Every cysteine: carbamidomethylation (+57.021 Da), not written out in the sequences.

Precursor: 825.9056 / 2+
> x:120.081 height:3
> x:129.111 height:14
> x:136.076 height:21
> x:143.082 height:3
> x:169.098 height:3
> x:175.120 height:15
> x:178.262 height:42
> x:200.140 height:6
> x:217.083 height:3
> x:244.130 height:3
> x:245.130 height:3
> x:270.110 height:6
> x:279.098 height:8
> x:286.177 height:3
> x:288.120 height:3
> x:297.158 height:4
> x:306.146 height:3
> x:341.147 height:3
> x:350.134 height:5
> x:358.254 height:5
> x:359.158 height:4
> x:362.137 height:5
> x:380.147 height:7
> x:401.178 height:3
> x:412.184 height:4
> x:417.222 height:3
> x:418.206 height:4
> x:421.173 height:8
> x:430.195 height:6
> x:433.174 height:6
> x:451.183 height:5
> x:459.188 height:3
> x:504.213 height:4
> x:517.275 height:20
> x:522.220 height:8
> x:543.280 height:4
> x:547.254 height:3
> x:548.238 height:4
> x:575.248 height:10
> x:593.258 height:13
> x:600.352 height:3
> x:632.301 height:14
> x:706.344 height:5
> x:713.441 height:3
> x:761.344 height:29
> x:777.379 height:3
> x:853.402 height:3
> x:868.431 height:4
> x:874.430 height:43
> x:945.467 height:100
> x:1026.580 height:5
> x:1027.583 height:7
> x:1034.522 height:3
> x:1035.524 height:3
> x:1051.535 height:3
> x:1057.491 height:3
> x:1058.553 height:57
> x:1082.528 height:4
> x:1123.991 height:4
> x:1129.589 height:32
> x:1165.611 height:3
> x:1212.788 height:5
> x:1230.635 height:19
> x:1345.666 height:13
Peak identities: 175.120 y1, 418.206 y3, 517.275 y4, 632.301 y5, 761.344 y6, 874.430 y7, 945.467 y8, 1058.553 y9, 1129.589 y10, 1230.635 y11, 1345.666 y12, 143.082 b2, 306.146 b3, 421.173 b4, 522.220 b5, 593.258 b6, 706.344 b7, 777.379 b8, 401.178 y3-NH3, 504.213 b5-H2O, 575.248 b6-H2O, 217.083 int(DT), 270.110 int(DTA-H2O), 279.098 int(YD), 286.177 int(TAI), 288.120 int(DTA), 350.134 int(AYD), 362.137 int(YDT-H2O), 380.147 int(YDT), 451.183 int(AYDT), 136.076 immonium Y
Match: AAYDTAIAIEDVNER [very high, 99%]
Modifications: none; Chemical formula: C70H111N19O27; Calculated monoisotopic mass: 1649.7897 Da; Mass error: +4.2 ppm; Matched intensity: 73%; Backbone bonds with an ion: 12 of 14; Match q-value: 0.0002; Organism: Rhizobium etli

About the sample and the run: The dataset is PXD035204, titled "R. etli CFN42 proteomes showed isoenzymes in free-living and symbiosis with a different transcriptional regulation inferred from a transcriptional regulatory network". The material is from Rhizobium etli CFN 42. Experimental condition: strain: CFN42; material: bacteroids from root nodules; setting: symbiosis with Phaseolus vulgaris; time: 18 days post-inoculation. The digesting enzyme was trypsin. How were the spectra acquired? On LTQ, using HCD.